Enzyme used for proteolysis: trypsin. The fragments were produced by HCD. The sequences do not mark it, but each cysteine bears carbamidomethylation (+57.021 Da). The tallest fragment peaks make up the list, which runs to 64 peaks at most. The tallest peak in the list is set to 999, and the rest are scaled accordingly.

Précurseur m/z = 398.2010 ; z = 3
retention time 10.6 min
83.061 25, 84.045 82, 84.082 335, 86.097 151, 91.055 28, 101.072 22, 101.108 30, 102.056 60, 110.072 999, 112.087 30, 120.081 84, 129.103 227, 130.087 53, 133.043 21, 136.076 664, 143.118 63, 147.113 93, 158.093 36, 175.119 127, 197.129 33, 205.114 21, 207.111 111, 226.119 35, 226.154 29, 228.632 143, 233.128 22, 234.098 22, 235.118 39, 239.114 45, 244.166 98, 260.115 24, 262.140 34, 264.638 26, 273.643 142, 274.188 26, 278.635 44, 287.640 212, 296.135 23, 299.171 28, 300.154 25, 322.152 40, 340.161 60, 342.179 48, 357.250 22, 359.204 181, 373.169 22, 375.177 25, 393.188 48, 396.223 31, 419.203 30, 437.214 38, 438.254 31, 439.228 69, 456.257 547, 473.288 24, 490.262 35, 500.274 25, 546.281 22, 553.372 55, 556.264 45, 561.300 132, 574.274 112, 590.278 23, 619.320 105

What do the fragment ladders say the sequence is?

The precursor ion at m/z 398.2010 carries charge 3+, so its neutral mass is 1191.581 Da.

With water plus a proton (19.018) as the starting point, the y ladder from the C-terminus reads:
y1 175.119: +156.101 = R
y3 359.204: +184.085 = maybe P + S; order not shown
y4 456.257: +97.053 = P
y5 619.320: +163.063 = Y
Mass difference, last y ion to MH+: 573.27 = a stretch that the mass alone does not identify

b series, read from the N-terminus, starting from a proton (1.007):
b2 239.114: +238.107 = maybe H + T; order not shown
b3 340.161: +101.047 = T
b4 437.214: +97.053 = P
b5 574.274: +137.060 = H

From these steps alone: [238.107 Da]TPHYP[184.085 Da]R.

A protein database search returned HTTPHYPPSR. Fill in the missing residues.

238.107: HT, 238.107 by calculation
184.085: PS, 184.085 by calculation
Peptide mass: 1191.579 Da (calculated).

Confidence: high
Annotation:
y1 +R 175.119
y3 +PS 359.204
y4 +P 456.257
y4²⁺ 228.632
y5 +Y 619.320
b2 +HT 239.114
b3 +T 340.161
b4 +P 437.214
b5 +H 574.274
b5²⁺ 287.640
y1-NH3 158.093
y3-NH3 342.179
y4-NH3 439.228
b3-H2O 322.152
b4-H2O 419.203
b5-H2O 556.264
b5-H2O²⁺ 278.635
a5 546.281
int(PH) 235.118
int(TTP) 300.154
Imm-H 110.072
Imm-R-NH3 112.087
Imm-Y 136.076